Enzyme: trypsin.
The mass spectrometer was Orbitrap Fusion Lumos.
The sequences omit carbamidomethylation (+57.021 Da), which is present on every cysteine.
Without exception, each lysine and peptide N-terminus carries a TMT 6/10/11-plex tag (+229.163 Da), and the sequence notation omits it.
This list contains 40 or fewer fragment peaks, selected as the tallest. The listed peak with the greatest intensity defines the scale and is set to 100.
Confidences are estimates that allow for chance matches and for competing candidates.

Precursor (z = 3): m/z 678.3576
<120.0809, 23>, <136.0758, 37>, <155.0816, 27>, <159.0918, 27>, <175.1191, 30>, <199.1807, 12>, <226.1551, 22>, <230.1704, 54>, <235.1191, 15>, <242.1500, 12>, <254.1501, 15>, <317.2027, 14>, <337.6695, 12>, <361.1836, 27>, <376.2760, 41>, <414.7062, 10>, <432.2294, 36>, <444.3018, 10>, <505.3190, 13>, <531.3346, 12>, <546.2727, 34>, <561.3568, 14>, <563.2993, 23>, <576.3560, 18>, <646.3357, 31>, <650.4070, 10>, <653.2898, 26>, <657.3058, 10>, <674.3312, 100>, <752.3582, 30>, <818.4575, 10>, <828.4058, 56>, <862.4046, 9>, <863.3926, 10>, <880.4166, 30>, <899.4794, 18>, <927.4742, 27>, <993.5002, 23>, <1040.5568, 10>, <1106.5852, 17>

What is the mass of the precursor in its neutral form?
Subtract 1.00728 from the m/z and multiply the result by 3: 2032.051 Da.

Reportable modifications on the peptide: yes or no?
No, nothing to report.

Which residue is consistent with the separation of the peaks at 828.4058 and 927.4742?
Observed 99.0684, residue mass 99.0684, matched to valine (V).

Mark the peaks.
175.1191 -> y1; 361.1836 -> y3; 653.2898 -> y5; 752.3582 -> y6; 880.4166 -> y7; 993.5002 -> y8; 1106.5852 -> y9; 317.2027 -> b1; 432.2294 -> b2; 546.2727 -> b3; 674.3312 -> b4; 828.4058 -> b6; 927.4742 -> b7; 1040.5568 -> b8; 862.4046 -> y7-18; 863.3926 -> y7-17; 657.3058 -> b4-17; 646.3357 -> a4; 899.4794 -> a7; 155.0816 -> PG internal; 242.1500 -> IQ internal; 254.1501 -> PGV internal; 136.0758 -> imm(Y); 230.1704 -> whole tag

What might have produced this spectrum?
SDNQPGVLIQVYEGER
Estimated confidence: secure
Other contenders: nothing close

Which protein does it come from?
Heat shock 70 kDa protein 1-like (Hspa1l, P16627), residues 434 to 449; the same sequence is also encoded elsewhere (other genes: 9).